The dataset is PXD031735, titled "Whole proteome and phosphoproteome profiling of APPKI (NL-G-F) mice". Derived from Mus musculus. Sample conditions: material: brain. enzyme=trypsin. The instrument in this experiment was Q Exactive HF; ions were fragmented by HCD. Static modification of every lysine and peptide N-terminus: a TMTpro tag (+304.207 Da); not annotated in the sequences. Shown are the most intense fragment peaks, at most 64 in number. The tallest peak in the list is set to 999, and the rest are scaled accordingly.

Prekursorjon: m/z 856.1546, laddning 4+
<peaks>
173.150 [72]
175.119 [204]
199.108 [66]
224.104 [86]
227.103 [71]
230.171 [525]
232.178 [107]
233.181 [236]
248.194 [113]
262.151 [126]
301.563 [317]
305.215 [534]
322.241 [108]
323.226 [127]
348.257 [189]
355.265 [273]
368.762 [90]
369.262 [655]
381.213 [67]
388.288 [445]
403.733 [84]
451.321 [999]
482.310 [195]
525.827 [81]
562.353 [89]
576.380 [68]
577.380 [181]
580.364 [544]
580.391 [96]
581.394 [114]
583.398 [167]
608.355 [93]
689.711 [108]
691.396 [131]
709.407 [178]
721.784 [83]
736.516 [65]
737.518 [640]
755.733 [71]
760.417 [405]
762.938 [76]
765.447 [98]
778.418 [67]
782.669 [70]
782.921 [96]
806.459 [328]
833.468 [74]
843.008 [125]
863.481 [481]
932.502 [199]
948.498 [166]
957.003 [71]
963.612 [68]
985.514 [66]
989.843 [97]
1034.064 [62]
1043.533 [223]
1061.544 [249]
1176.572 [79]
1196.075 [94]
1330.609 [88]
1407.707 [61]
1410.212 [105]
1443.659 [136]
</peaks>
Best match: KPESSKDS[Phospho]S[Phospho]EDES[Phospho]GPEEK (confidence 0.90)
Modified residues: phosphorylation on S8, phosphorylation on S9 and phosphorylation on S13 | Molecular formula: C110[13C]28H228N25[15N]8O59P3 | Calculated monoisotopic mass: 3420.5770 Da | Precursor mass error: +3.6 ppm | Matched intensity: 50% | Cleavages seen: 9 of 17 | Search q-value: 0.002 | From protein: ADP-ribose glycohydrolase MACROD2 (Macrod2, Q3UYG8) | Residues: 276-293 | Observed mass: 3420.589 Da | Order not fixed by the main ion series: P2-E3, S5-D7, S8-S13
Fragment matches:
mz,ion
451.321,y_1
580.364,y_2
709.407,y_3
806.459,y_4
403.733,y_4^2
863.481,y_5
737.518,b_1
369.262,b_1^2
963.612,b_3
482.310,b_3^2
525.827,b_4^2
843.008,b_7^2
562.353,y_2-18
691.396,y_3-18
932.502,y_6-98
1061.544,y_7-98
1176.572,y_8-98
199.108,internal PE-28
227.103,internal PE
833.468,internal PESSK
948.498,internal PESSKD
305.215,whole tag